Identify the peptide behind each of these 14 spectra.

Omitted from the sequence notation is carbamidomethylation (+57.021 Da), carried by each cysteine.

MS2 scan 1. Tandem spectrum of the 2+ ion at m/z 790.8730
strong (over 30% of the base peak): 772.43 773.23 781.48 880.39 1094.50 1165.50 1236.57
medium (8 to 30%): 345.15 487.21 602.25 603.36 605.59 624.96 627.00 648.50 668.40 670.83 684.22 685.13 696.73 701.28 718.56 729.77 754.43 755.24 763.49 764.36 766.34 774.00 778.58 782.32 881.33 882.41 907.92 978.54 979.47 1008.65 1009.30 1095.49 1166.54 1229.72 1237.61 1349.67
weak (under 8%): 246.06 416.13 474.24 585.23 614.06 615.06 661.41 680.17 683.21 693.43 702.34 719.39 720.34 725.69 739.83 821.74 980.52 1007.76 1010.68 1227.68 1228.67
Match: MNVAADVNYEELGR (prob. 0.99)
Precursor error: +0.9 ppm | Matched intensity: 47% | Protein match: AAA+ ATPase domain-containing protein (CHLRE_10g439150v5, A8IIP7) | Location: 362-375 | Residues whose order the peaks leave open: M1-N2, E11-L12, G13-R14
Marked peaks: {"precursor-H2O^2": 781.48, "y(9)": 1094.50, "y(7)": 880.39, "y(11)": 1236.57, "y(10)": 1165.50, "y(8)": 979.47, "y(11) M+1": 1237.61, "y(9) M+1": 1095.49, "y(10) M+1": 1166.54, "y(5)": 603.36, "y(7) M+1": 881.33, "b(3) or y(3)": 345.15, "b(7)-NH3": 684.22, "y(12)^2": 668.40, "b(7)": 701.28, "b(9)": 978.54, "y(6)": 766.34, "b(5)": 487.21, "b(12)": 1349.67, "b(6)": 602.25, "y(8) M+1": 980.52, "y(4)": 474.24, "b(2)": 246.06, "b(6)-NH3": 585.23, "b(7) M+1": 702.34, "b(4)": 416.13, "b(7)-H2O": 683.21}

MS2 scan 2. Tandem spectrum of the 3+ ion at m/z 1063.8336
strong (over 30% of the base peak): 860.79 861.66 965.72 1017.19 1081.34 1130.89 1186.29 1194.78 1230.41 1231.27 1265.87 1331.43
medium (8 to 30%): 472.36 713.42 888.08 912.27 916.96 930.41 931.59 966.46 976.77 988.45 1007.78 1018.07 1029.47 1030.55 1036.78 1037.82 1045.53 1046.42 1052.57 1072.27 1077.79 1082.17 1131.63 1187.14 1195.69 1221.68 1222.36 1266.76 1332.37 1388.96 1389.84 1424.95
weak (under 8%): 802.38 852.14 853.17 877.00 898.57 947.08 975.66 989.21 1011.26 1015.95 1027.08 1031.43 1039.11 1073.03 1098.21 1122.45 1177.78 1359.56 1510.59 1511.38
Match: VAGDADMAAQVGAGNSGYFDLVDHDKLPAER (prob. 0.99)
Precursor error: -1.4 ppm | Matched intensity: 50% | Protein match: ubiquitinyl hydrolase 1 (CHLRE_07g336200v5, A0A2K3DKA3) | Location: 561-591 | Residues whose order the peaks leave open: V1-A2, G3-A5, G14-N15, S16-D23, H24-D25, K26-L27, P28-R31
Marked peaks: {"y(20)^2": 1081.34, "y(23)^2": 1230.41, "y(21)^2": 1130.89, "y(24)^2": 1265.87, "y(18)^2": 1017.19, "y(8)": 965.72, "y(22)^2": 1194.78, "y(25)^2": 1331.43, "y(26)^2": 1388.96, "b(11)": 1029.47, "b(11) M+1": 1030.55, "y(16)^2": 931.59, "y(15)^2 or y(25)^3": 888.08, "b(10)": 930.41, "y(19)^2": 1052.57, "y(6)": 713.42, "y(17)^2 or y(28)^3": 988.45, "y(4)": 472.36, "b(10)-H2O": 912.27, "y(29)^2": 1510.59, "b(27)^2": 1359.56, "b(9)": 802.38}

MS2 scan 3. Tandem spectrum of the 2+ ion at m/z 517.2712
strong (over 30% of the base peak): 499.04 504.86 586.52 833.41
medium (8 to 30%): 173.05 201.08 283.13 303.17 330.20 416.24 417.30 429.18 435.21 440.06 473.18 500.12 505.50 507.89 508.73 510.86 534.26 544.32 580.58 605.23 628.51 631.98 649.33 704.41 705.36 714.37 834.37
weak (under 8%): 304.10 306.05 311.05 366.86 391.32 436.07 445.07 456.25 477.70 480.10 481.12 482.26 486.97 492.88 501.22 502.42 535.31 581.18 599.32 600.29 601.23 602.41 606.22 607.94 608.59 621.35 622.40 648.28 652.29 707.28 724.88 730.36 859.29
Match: SIEVAVMER (prob. 0.99)
Precursor error: +0.5 ppm | Matched intensity: 30% | Protein match: Proteasome subunit alpha type (CHLRE_01g030850v5, A8HQI6) | Location: 204-212 | Residues whose order the peaks leave open: S1-I2
Marked peaks: {"y(7)": 833.41, "y(5)": 605.23, "y(6)": 704.41, "y(3)": 435.21, "y(4)": 534.26, "y(7) M+1": 834.37, "b(4)": 429.18, "a(2)": 173.05, "b(2)": 201.08, "b(3)": 330.20, "y(5)^2": 303.17, "y(6) M+1": 705.36, "y(5) M+1": 606.22, "b(6)": 599.32, "b(5)-H2O": 482.26, "y(3) M+1": 436.07, "y(4) M+1": 535.31, "b(7)": 730.36, "b(8)": 859.29}

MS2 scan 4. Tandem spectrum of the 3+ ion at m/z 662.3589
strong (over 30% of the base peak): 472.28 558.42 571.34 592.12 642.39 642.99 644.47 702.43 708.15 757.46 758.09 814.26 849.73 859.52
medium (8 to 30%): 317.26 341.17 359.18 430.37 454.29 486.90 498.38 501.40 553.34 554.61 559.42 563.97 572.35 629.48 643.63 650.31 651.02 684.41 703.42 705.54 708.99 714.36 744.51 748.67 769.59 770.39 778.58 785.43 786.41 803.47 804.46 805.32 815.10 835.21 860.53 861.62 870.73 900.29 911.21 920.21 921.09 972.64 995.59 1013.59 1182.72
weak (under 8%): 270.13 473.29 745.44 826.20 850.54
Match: DATALVMTPLLDDAGALAVK (prob. 0.99)
Precursor error: -0.1 ppm | Matched intensity: 79% | Protein match: Uncharacterized protein (CHLRE_17g712300v5, A0A2K3CPR2) | Location: 657-676 | Residues whose order the peaks leave open: D1-A2, P9-L10
Marked peaks: {"y(12)^2": 592.12, "y(14)^2": 708.15, "y(6)": 558.42, "y(13)^2": 642.39, "y(9)": 859.52, "y(16)^2": 814.26, "y(15)^2": 757.46, "b(6)": 571.34, "y(17)^2": 849.73, "b(5)": 472.28, "b(7)": 702.43, "b(19)^2": 920.21, "y(18)^2": 900.29, "b(18)^2": 870.73, "b(8)": 803.47, "y(8)": 744.51, "y(7)": 629.48, "b(19)-H2O^2": 911.21, "b(17)^2": 835.21, "y(9) M+1": 860.53, "b(8)-H2O": 785.43, "y(3)": 317.26, "y(4)": 430.37, "b(6)-H2O": 553.34, "y(10)": 972.64, "b(16)^2": 778.58, "y(6) M+1": 559.42, "b(4)-H2O": 341.17, "b(10)": 1013.59, "y(15)-H2O^2": 748.67, "b(6) M+1": 572.35, "b(14)-H2O^2": 705.54, "y(10)^2": 486.90, "b(7) M+1": 703.42, "b(10)-H2O^2": 498.38, "b(8)-H2O M+1": 786.41, "b(8) M+1": 804.46, "b(16)-H2O^2": 769.59, "b(5)-H2O": 454.29, "b(11)^2": 563.97, "y(12)": 1182.72, "y(5)": 501.40, "b(10)-H2O": 995.59, "b(7)-H2O": 684.41, "b(14)^2": 714.36, "b(4)": 359.18, "b(17)-H2O^2": 826.20, "y(8) M+1": 745.44, "b(3)-H2O": 270.13, "b(5) M+1": 473.29}

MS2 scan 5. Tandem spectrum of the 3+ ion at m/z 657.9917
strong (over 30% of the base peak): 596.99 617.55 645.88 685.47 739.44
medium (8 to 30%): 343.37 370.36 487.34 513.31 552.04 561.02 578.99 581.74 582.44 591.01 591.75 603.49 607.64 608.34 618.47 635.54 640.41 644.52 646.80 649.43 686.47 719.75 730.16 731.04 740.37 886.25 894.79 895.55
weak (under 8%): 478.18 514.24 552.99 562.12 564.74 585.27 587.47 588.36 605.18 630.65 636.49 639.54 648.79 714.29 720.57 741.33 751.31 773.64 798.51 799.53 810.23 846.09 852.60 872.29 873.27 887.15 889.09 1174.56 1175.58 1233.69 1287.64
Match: SNPGAGPMETTMLPLAQTR (prob. 0.90)
Precursor error: -1.1 ppm | Matched intensity: 21% | Protein match: Uncharacterized protein (CHLRE_06g278203v5, A0A2K3DP46) | Location: 1010-1028 | Residues whose order the peaks leave open: S1-N2, P3-A5, G6-M12, P14-R19
Marked peaks: {"y(6)": 685.47, "b(13)^2": 644.52, "y(6) M+1": 686.47, "y(6)^2": 343.37, "b(11)-H2O^2": 513.31, "y(17)^2": 886.25, "b(12)-H2O^2": 578.99, "b(13)-H2O^2": 635.54, "y(7)": 798.51, "y(14)^2": 773.64, "b(12)": 1174.56, "b(12) M+1": 1175.58, "b(13)": 1287.64}

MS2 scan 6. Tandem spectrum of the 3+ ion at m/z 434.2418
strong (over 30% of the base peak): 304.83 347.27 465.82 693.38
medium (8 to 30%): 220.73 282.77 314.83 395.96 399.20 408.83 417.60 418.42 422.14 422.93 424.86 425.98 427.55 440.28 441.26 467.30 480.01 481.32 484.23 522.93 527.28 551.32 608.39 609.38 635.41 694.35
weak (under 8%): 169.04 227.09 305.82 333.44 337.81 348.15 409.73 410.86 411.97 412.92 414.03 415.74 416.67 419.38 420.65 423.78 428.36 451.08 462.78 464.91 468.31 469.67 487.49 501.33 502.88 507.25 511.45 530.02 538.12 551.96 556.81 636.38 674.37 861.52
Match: ARAPAPEPAPAPR (prob. 0.99)
Precursor error: -0.9 ppm | Matched intensity: 50% | Protein match: RRM domain-containing protein (CHLRE_10g466450v5, A0A2K3DC97) | Location: 638-650 | Residues whose order the peaks leave open: A1-A5, A11-R13
Marked peaks: {"y(6)^2": 304.83, "b(7)^2": 347.27, "b(7)": 693.38, "y(6)": 608.39, "y(4)": 440.28, "b(5)": 467.30, "y(8)^2": 417.60, "b(10)^2": 480.01, "b(7) M+1": 694.35, "y(4)^2": 220.73, "y(6) M+1": 609.38, "y(4) M+1": 441.26, "y(8)-H2O^2": 408.83, "b(8)^2": 395.96, "b(6)^2": 282.77, "b(5) M+1": 468.31, "b(9)": 861.52, "y(5)": 511.45}

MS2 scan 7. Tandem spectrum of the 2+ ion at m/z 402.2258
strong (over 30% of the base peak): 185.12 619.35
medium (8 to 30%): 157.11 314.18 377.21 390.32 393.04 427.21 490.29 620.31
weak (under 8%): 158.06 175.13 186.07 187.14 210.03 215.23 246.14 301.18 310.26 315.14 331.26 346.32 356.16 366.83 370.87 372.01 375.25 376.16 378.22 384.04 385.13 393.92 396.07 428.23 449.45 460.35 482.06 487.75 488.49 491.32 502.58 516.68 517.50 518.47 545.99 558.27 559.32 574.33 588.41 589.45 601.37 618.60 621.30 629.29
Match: AIELMAR (prob. 0.99)
Precursor error: -0.1 ppm | Matched intensity: 76% | Protein match: Acyl-CoA dehydrogenase (CHLRE_16g675850v5, A0A2K3CVE5) | Location: 823-829 | Residues whose order the peaks leave open: none
Marked peaks: {"y(5)": 619.35, "b(2)": 185.12, "y(5) M+1": 620.31, "a(2) or y(1)-H2O": 157.11, "y(4)": 490.29, "y(3)": 377.21, "b(3)": 314.18, "precursor-H2O^2": 393.04, "b(4)": 427.21, "y(2)": 246.14, "y(4) M+1": 491.32, "y(5)^2": 310.26, "y(6)^2": 366.83, "y(3) M+1": 378.22, "b(5)": 558.27, "y(1)": 175.13, "b(4) M+1": 428.23}

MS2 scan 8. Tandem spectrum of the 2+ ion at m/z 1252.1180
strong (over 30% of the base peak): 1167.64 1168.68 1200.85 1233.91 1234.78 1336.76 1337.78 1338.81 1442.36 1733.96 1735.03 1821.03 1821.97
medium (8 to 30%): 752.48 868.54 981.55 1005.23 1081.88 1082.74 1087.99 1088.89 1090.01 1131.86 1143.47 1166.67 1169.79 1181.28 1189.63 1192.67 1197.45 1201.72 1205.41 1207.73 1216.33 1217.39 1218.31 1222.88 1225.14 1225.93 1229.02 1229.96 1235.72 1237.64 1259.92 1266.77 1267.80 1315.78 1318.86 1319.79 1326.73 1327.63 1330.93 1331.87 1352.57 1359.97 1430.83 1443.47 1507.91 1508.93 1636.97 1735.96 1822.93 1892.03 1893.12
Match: APDSLQASPEGLAVWLQELYCR (prob. 0.99)
Precursor error: +0.1 ppm | Matched intensity: 47% | Protein match: Uncharacterized protein (CHLRE_12g540450v5, A8IYU7) | Location: 170-191 | Residues whose order the peaks leave open: A1-Q6, G11-L12, Q17-E18, L19-R22
Marked peaks: {"y(14) M+1": 1735.03, "y(14)": 1733.96, "y(8)": 1167.64, "y(8) M+1": 1168.68, "y(10) M+1": 1338.81, "y(10)": 1337.78, "y(15) M+1": 1821.97, "y(15)": 1821.03, "b(14)": 1336.76, "b(12)": 1166.67, "y(7)": 981.55, "y(12)": 1507.91, "y(12) M+1": 1508.93, "b(18)": 1893.12, "y(9)": 1266.77, "y(6)": 868.54, "y(16)": 1892.03, "y(9) M+1": 1267.80, "y(13)": 1636.97, "y(10)-H2O or b(14)-NH3": 1319.79, "b(8)-H2O": 752.48, "b(13)": 1237.64}

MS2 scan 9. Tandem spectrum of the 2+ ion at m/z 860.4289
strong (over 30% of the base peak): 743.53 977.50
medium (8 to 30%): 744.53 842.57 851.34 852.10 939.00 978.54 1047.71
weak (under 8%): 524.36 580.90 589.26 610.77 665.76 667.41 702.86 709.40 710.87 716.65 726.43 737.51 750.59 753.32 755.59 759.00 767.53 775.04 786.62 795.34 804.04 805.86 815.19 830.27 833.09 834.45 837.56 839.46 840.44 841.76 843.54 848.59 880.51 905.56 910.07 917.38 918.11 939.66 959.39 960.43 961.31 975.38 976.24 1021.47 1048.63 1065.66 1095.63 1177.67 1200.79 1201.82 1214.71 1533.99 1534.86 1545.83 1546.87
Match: LPMFGCRDPMQVLR (prob. 0.90)
Precursor error: +0.8 ppm | Matched intensity: 60% | Residues whose order the peaks leave open: M3-D8, P9-L13
Marked peaks: {"b(8)": 977.50, "y(6)": 743.53, "b(8) M+1": 978.54, "y(6) M+1": 744.53, "precursor-H2O^2": 851.34, "b(8)-NH3": 960.43, "b(13)": 1545.83, "y(12)^2": 755.59, "b(8)-H2O": 959.39, "b(13) M+1": 1546.87, "y(7)-H2O": 840.44, "a(7)": 834.45, "y(13)^2": 804.04, "y(6)-NH3": 726.43, "b(8)-NH3 M+1": 961.31, "y(10)-NH3": 1214.71}

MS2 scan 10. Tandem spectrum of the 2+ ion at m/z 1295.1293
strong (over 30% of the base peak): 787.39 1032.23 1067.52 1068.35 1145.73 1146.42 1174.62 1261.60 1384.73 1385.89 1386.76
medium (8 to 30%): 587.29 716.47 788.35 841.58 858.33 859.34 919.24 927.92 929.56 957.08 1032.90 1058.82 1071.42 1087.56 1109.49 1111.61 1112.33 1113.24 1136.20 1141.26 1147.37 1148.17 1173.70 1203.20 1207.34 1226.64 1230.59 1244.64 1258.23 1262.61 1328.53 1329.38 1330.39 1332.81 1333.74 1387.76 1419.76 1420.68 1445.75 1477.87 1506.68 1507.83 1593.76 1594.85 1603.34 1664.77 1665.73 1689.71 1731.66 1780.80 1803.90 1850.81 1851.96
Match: LTGLAAPDADASSSASSSAAAAEAAAAAGR (prob. 0.99)
Precursor error: +4.9 ppm | Matched intensity: 40% | Protein match: Uncharacterized protein (CHLRE_10g425700v5, A0A2K3D9G6) | Location: 304-333 | Residues whose order the peaks leave open: L1-A5, P7-D8, A9-D10, S14-A15, S18-A19, A24-R30
Marked peaks: {"y(24)^2": 1032.23, "y(15)": 1261.60, "y(25)^2": 1067.52, "y(14)": 1174.62, "y(9)": 787.39, "y(15) M+1": 1262.61, "b(15)": 1328.53, "y(11)": 929.56, "y(18)": 1506.68, "y(19)": 1593.76, "b(15) M+1": 1329.38, "y(20)": 1664.77, "y(19) M+1": 1594.85, "y(13)": 1087.56, "y(18) M+1": 1507.83, "y(17)": 1419.76, "y(10)": 858.33, "y(8)": 716.47, "y(20) M+1": 1665.73, "y(17) M+1": 1420.68, "y(22)": 1850.81, "y(7)": 587.29, "y(9) M+1": 788.35, "y(22) M+1": 1851.96, "b(20)": 1731.66}

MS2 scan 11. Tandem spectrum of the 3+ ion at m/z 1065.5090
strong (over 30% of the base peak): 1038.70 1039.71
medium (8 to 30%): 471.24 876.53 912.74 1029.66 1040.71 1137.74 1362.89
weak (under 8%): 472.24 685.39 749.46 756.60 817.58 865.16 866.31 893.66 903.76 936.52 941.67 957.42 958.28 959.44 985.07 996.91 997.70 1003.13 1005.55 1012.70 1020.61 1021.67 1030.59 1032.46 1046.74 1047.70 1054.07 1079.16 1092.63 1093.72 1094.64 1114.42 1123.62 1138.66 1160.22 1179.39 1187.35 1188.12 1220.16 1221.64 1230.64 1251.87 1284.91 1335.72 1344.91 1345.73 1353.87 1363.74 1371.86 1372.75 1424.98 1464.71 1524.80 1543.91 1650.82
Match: TSGTCWENESEKNKGDSFVPGQATLPGGLK (prob. 0.99)
Precursor error: +2.1 ppm | Matched intensity: 61% | Protein match: RCC1-like domain-containing protein (CHLRE_12g498450v5, A8JGJ7) | Location: 176-205 | Residues whose order the peaks leave open: T1-T4, E9-K12, N13-K14, G15-D16, G21-Q22, A23-L25, P26-L29
Marked peaks: {"y(11)": 1038.70, "y(11) M+1": 1039.71, "b(16)^2": 912.74, "b(25)^2": 1362.89, "y(5) or y(10)^2": 471.24, "y(12)": 1137.74, "b(18)^2": 1029.66, "y(23)^2": 1187.35, "y(14)": 1371.86, "y(25)^2": 1344.91, "y(16)": 1543.91, "y(12) M+1": 1138.66, "y(14) M+1": 1372.75, "b(19)^2": 1079.16, "y(24)^2": 1251.87, "y(18)^2": 893.66, "y(10)": 941.67, "b(22)^2": 1220.16, "y(13)": 1284.91, "y(8)": 756.60, "y(26)^2": 1424.98, "b(29)^2": 1524.80, "b(8)": 936.52}

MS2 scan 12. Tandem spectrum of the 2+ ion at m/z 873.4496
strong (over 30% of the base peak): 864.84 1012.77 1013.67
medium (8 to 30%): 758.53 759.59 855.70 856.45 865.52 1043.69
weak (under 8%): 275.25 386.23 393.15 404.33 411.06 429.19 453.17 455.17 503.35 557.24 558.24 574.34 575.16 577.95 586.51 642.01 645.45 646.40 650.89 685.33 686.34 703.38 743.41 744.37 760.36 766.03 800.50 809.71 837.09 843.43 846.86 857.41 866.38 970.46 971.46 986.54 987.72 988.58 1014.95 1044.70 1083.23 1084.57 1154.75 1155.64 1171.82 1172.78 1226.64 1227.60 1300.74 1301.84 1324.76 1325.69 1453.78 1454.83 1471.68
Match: QSTEEQGLDLAAVEKK (prob. 0.99)
Precursor error: +0.2 ppm | Matched intensity: 50% | Protein match: Hyaluronan/mRNA-binding protein domain-containing protein (CHLRE_09g393358v5, A8J087) | Location: 237-252 | Residues whose order the peaks leave open: T3-E4, L8-D9
Marked peaks: {"precursor-H2O^2": 864.84, "y(7)": 758.53, "y(10)": 1043.69, "y(7) M+1": 759.59, "y(11)": 1171.82, "b(7)-NH3": 743.41, "y(5)": 574.34, "y(10) M+1": 1044.70, "y(4)": 503.35, "y(6)": 645.45, "y(14)^2": 766.03, "b(9)-NH3": 971.46, "b(13)-NH3": 1325.69, "y(2)": 275.25, "y(12)^2": 650.89, "y(12)": 1300.74, "b(9)": 988.58, "y(3)": 404.33, "b(10)-NH3": 1084.57, "b(12)-NH3": 1226.64, "y(11) M+1": 1172.78, "y(15)^2": 809.71, "b(14)-NH3": 1454.83, "b(14)": 1471.68, "b(9)-H2O": 970.46, "b(7)-NH3 M+1": 744.37, "b(14)-H2O": 1453.78, "b(7)": 760.36, "y(12) M+1": 1301.84, "b(12)-NH3 M+1": 1227.60, "y(3)-H2O": 386.23, "b(13)-H2O": 1324.76, "b(5)-NH3": 558.24, "b(6)-NH3": 686.34, "b(4)-NH3": 429.19, "y(6) M+1": 646.40, "b(6)-H2O": 685.33}

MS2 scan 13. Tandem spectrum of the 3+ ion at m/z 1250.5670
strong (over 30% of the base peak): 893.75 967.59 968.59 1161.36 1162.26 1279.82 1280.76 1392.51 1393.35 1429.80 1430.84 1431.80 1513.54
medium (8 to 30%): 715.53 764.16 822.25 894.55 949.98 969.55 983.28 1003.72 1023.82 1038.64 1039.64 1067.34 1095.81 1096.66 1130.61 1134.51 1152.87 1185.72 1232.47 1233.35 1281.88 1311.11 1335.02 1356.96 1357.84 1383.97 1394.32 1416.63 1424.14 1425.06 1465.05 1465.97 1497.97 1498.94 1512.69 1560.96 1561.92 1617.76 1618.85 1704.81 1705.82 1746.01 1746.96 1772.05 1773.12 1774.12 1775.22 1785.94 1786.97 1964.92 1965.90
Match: MGMGAMSRPPNPMAGMSPYPGAMPFFAPGPGGMAAGPR (prob. 0.90)
Precursor error: +1.8 ppm | Matched intensity: 55% | Residues whose order the peaks leave open: M1-R8, P10-N11, P12-M16, P18-Y19, P20-A22, P24-F25, P28-R38
Marked peaks: {"y(11)": 967.59, "y(15)": 1429.80, "y(24)^2 or b(23)^2": 1161.36, "y(15) M+1": 1430.84, "b(27)^2": 1392.51, "y(11) M+1": 968.59, "y(19)^2": 893.75, "y(12)": 1038.64, "y(30)^2": 1465.05, "b(22)^2": 1095.81, "b(26)^2": 1356.96, "y(21)^2": 1023.82, "b(19)^2": 983.28, "b(19) M+1": 1965.90, "y(22)^2": 1067.34, "y(19)": 1785.94, "b(17)": 1704.81, "b(14)^2 or y(15)^2": 715.53, "y(16)": 1560.96, "y(19) M+1": 1786.97, "y(12) M+1": 1039.64, "b(19)": 1964.92, "b(8)": 822.25, "y(29)^2": 1416.63, "b(17) M+1": 1705.82, "y(16) M+1": 1561.92, "b(11)": 1130.61, "y(13)": 1185.72, "b(16) M+1": 1618.85, "b(16)": 1617.76}

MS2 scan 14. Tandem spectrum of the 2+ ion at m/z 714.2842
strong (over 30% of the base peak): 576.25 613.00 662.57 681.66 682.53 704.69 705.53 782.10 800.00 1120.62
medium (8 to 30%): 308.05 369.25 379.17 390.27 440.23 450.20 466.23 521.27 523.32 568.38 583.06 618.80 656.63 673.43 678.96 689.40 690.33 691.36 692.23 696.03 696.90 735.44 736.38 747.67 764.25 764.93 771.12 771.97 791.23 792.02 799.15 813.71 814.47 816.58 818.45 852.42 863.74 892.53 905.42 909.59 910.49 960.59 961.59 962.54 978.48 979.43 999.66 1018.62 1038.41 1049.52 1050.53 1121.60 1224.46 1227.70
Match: CM(+15.99)AACELGEGEGK (prob. 0.99)
Precursor error: +0.8 ppm | Matched intensity: 28% | Protein match: Kazal-like domain-containing protein (CHLRE_14g632450v5, A0A2K3CYT0) | Location: 784-796 | Residues whose order the peaks leave open: C1-M2, G8-E9, G10-E11, G12-K13
Marked peaks: {"precursor-H2O^2": 705.53, "y(11)": 1120.62, "y(6)": 576.25, "y(9)": 978.48, "y(10)": 1049.52, "y(11) M+1": 1121.60, "y(7)": 689.40, "b(4)": 450.20, "y(9) M+1": 979.43, "y(8)": 818.45, "y(4)": 390.27, "y(10) M+1": 1050.53, "b(7)": 852.42, "b(3)": 379.17, "b(2)": 308.05, "y(7) M+1": 690.33, "b(9)": 1038.41, "b(11)": 1224.46}

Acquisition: Organism(s): Chlamydomonas reinhardtii. Digestion: trypsin. MS2 resolution: low (0.5 m/z tolerance).